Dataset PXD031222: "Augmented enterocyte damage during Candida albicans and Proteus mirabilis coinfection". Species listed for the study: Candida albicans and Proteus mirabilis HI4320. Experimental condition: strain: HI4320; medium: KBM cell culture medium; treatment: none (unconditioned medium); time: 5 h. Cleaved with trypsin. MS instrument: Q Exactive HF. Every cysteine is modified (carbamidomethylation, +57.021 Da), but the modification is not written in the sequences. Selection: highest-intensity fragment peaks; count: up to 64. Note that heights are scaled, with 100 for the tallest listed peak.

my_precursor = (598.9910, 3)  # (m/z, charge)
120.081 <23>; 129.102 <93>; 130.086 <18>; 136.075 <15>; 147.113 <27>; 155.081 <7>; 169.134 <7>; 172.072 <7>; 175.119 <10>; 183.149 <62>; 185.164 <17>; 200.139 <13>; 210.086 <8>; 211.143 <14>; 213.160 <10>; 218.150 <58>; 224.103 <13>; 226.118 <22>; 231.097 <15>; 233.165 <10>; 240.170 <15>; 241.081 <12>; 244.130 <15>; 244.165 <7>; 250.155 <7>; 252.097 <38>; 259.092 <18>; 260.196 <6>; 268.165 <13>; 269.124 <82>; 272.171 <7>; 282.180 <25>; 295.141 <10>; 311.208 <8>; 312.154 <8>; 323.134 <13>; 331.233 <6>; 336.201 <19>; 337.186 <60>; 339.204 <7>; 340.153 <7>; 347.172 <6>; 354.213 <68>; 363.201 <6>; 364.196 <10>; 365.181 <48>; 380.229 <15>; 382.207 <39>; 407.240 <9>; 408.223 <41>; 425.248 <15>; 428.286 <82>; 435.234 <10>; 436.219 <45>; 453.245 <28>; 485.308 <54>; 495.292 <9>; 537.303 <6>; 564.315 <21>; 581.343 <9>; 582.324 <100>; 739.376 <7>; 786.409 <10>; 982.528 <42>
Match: EEVLVDKPVEQERPK, strong, 90%
Modified residues: none
Chemical formula: C78H131N21O27
Calculated mass: 1793.9523 Da
Error: -0.6 ppm
Bond coverage: 5 of 14
Organism: Proteus mirabilis
Peak identities:
147.11: y1
244.17: y2
786.41: y6
982.53: y8
259.09: b2
129.10: y1-H2O
130.09: y1-NH3
241.08: b2-H2O
340.15: b3-H2O
231.10: a2